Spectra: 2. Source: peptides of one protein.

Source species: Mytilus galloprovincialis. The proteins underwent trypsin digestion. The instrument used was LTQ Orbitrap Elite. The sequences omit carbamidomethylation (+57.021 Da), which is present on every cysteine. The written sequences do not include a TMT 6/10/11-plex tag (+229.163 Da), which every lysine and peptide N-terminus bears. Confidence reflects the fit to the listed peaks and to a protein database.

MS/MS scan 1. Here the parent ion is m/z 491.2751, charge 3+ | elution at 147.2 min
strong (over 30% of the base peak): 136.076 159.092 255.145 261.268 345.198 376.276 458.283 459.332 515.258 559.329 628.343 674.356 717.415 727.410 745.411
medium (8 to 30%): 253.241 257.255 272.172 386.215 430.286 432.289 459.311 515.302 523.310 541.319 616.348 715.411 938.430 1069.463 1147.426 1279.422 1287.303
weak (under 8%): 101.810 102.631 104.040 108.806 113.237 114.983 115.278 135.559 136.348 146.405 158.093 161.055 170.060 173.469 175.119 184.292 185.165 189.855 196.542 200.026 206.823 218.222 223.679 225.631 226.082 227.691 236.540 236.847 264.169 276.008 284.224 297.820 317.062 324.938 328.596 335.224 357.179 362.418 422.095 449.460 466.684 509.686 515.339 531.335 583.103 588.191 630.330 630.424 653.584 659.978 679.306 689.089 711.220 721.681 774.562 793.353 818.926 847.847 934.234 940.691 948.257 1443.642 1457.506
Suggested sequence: DITWVIENPR (confident)
Fragment matches:
y1-17: 158.093
immonium W: 159.092
y1: 175.119
y2-17: 255.145
y2: 272.172
b1: 345.198
internal-IEN: 357.179
y3: 386.215
a2: 430.286
b2: 458.283
y4: 515.258
a3: 531.335
b3-18: 541.319
b3: 559.329
y5: 628.343
a4: 717.415
y6: 727.410
b4: 745.411

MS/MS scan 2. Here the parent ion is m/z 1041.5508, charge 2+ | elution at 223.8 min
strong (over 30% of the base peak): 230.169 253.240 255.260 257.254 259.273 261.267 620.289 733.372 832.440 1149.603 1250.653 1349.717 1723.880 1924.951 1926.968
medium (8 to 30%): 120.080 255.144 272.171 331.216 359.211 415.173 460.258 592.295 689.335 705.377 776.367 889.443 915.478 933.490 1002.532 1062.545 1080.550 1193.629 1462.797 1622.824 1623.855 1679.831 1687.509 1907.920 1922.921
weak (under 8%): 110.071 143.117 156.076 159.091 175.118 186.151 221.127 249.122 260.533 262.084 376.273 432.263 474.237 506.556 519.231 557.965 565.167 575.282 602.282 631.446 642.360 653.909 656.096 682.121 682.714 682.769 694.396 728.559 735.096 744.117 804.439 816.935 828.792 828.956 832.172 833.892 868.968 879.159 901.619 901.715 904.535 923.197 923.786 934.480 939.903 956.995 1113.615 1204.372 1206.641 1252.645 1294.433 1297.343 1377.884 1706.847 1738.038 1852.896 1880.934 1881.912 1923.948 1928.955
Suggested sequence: ETCLVTFLLSGISCPR (confident)
Fragment matches:
immonium F: 120.080
y1: 175.118
internal-TF-28: 221.127
tag ion: 230.169
internal-TF: 249.122
y2-17: 255.144
internal-TC: 262.084
y2: 272.171
a1: 331.216
b1: 359.211
y3-17: 415.173
a2: 432.263
b2: 460.258
internal-TCLV: 474.237
y4: 519.231
a3: 592.295
b3-18: 602.282
b3: 620.289
y6: 689.335
a4: 705.377
b4: 733.372
y7: 776.367
a5: 804.439
b5: 832.440
y8: 889.443
b6-18: 915.478
b6: 933.490
y9: 1002.532
b7-18: 1062.545
b7: 1080.550
y10: 1149.603
b8: 1193.629
y11: 1250.653
y12: 1349.717
y13: 1462.797
y14: 1622.824
y15-17: 1706.847
y15: 1723.880

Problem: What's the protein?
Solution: Staphylococcal nuclease domain-containing protein 1 (MGAL_10B092222A, A0A8B6CGD1).

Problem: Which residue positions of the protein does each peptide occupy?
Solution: DITWVIENPR (227-236), ETCLVTFLLSGISCPR (594-609).

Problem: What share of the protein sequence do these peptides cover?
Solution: Of 955 residues, they cover 26 (3%).